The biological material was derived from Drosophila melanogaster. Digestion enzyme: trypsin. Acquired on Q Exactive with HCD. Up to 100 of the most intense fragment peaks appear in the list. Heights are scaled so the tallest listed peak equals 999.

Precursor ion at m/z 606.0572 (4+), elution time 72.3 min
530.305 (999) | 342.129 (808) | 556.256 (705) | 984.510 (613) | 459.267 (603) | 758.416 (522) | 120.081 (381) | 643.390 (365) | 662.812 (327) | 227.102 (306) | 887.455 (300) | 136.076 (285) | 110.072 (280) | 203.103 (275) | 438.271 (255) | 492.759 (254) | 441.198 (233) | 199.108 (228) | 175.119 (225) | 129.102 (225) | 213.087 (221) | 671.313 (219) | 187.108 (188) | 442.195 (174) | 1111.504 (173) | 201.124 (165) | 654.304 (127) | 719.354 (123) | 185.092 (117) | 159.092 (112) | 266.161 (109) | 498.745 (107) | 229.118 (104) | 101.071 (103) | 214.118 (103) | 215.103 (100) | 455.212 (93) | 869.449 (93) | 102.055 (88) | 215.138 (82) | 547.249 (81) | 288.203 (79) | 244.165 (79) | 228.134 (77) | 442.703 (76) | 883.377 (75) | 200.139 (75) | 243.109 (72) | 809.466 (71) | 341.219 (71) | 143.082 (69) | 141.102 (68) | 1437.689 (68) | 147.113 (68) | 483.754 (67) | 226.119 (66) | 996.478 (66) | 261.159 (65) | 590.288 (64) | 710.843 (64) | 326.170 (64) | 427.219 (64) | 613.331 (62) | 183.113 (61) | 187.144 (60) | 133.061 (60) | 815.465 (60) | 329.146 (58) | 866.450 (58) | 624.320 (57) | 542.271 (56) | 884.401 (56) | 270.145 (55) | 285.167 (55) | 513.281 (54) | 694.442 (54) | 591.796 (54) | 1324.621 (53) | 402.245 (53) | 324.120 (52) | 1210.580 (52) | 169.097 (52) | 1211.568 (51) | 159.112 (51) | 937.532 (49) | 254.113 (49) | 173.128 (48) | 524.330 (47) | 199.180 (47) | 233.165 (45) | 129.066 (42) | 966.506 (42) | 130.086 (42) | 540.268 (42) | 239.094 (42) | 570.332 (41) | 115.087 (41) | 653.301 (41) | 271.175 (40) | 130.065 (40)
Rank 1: HKFEEPDLDVNLPEDIAGNLR
Estimated confidence: 99%
Mods: none
Chemical formula: C106H165N29O36
Calculated monoisotopic mass: 2420.1972 Da
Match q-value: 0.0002
Protein match: Ribosome biogenesis protein NOP53 (CG1785, Q9W3C2)
Observed mass: 2420.200 Da
Residues whose order the peaks leave open: H1-K2, F3-E4, P6-L8
Explained peaks: {"101.071": "internal-AG-CO", "102.055": "immonium E", "110.072": "immonium H", "120.081": "immonium F", "129.066": "internal-AG", "175.119": "y1+", "185.092": "internal-PD-CO", "187.108": "internal-DV-CO", "199.108": "internal-EP-CO", "200.139": "internal-NL-CO", "201.124": "internal-DL-CO", "213.087": "internal-PD", "214.118": "internal-VN", "215.103": "internal-DV", "227.102": "internal-EP", "228.134": "internal-NL", "229.118": "internal-DL", "243.109": "internal-AGN", "266.161": "b2+", "271.175": "y2-NH3+", "288.203": "y2+", "324.120": "internal-EPD-H2O", "326.170": "internal-PDL", "329.146": "internal-DVN", "342.129": "internal-EPD", "402.245": "y3+", "441.198": "internal-PDLD", "455.212": "internal-EPDL", "459.267": "y4+", "483.754": "y9-H2O++", "492.759": "y9++", "498.745": "b8++", "513.281": "y5-NH3+", "530.305": "y5+", "540.268": "internal-PDLDV", "542.271": "b4+", "547.249": "b9-H2O++", "556.256": "b9++", "643.390": "y6+", "653.301": "b5-H2O+", "654.304": "b11-NH3++", "662.812": "b11++", "671.313": "b5+", "710.843": "b12-NH3++", "719.354": "b12++", "758.416": "y7+", "869.449": "y8-H2O+", "887.455": "y8+", "966.506": "y9-H2O+", "984.510": "y9+", "996.478": "b8+", "1111.504": "b9+", "1210.580": "b10+", "1324.621": "b11+", "1437.689": "b12+"}